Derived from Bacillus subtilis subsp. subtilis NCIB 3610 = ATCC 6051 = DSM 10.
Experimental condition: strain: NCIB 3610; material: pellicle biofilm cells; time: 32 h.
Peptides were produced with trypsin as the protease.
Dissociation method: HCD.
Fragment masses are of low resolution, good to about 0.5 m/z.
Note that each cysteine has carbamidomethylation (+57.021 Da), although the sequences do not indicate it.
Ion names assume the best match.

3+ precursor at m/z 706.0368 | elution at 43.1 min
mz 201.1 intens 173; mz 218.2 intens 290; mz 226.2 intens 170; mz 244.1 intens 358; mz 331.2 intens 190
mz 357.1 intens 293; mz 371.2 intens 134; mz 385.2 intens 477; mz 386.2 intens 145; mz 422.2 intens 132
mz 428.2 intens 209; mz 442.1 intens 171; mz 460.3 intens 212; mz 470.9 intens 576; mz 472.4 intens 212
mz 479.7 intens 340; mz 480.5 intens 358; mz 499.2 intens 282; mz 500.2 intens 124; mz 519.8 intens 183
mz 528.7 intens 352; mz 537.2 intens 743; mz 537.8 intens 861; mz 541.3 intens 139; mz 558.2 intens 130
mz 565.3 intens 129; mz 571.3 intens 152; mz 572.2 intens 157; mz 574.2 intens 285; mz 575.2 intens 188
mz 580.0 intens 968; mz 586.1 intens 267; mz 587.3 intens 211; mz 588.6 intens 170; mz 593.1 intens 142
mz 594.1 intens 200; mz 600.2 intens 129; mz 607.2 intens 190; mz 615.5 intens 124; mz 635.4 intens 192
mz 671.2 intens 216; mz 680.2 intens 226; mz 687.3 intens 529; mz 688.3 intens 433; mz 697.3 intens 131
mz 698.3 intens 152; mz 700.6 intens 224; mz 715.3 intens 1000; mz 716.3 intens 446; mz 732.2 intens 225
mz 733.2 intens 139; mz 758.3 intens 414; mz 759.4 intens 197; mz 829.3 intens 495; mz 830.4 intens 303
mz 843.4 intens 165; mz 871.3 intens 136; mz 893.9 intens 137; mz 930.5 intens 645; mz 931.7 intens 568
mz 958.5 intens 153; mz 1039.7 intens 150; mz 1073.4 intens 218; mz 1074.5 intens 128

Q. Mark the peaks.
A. b6 or b13^2 715.3 | y11^2 580.0 | b9^2 537.2 | y9 930.5 | y6 687.3 | y8 829.3 | b3 385.2 | y7 758.3 | b8^2 479.7 | y8 M+1 830.4 | a3 357.1 | y2 218.2 | y5 574.2 | b4 499.2 | b5 586.1 | b12^2 680.2 | b9 1073.4 | y4 460.3 | b10^2 594.1 | y7 M+1 759.4 | b11-18^2 635.4 | y3 331.2 | y2-17 201.1 | y4-18 442.1 | b7 843.4 | b8 958.5 | b6-17 698.3 | b3 M+1 386.2 | b16^2 893.9 | b7^2 422.2 | b6-18 697.3 | a5 558.2 | b9 M+1 1074.5 | b4 M+1 500.2

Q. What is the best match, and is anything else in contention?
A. RIDNSEKDDITAAINELAK
Assignment confidence: 0.99

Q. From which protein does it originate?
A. Spore germination protein GerM (gerM, P39072), residues 246 to 264.

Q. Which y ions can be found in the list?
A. y2, y3, y4, y5, y6, y7, y8, y9 and y11.

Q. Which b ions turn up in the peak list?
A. b3, b4, b5, b7, b8, b9, b10, b12 and b16.